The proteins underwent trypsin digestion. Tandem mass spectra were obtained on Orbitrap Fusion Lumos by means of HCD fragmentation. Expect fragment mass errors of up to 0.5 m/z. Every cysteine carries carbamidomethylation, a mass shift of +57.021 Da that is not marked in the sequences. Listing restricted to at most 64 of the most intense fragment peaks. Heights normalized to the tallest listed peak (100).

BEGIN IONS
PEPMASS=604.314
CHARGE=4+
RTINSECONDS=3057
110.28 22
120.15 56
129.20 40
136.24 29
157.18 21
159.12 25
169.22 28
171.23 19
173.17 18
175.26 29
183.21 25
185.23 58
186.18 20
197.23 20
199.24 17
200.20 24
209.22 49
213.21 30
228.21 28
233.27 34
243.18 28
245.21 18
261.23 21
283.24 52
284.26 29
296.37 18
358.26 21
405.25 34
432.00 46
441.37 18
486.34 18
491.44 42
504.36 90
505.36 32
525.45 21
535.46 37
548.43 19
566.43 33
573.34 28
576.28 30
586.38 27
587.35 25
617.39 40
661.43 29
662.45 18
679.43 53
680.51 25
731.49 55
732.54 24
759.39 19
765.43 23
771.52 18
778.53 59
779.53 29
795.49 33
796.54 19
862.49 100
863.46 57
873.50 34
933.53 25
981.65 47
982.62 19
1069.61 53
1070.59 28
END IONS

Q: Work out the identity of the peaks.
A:
mz,ion
129.20,y1-H2O
159.12,Imm-W
209.22,b2
284.26,y2
405.25,b4
486.34,y4
504.36,b5
505.36,b5 M+1
535.46,y9++
573.34,y5
617.39,b6
731.49,b7
732.54,b7 M+1
759.39,y6
771.52,b15++
873.50,y7
1069.61,y9
1070.59,y9 M+1

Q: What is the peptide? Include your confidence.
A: HAPVVLNVSALEDPVNWSAMHK (very high)

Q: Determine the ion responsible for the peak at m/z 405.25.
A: The m/z 405.25 peak is b4, meaning the first 4 residues (HAPV), charge 1+.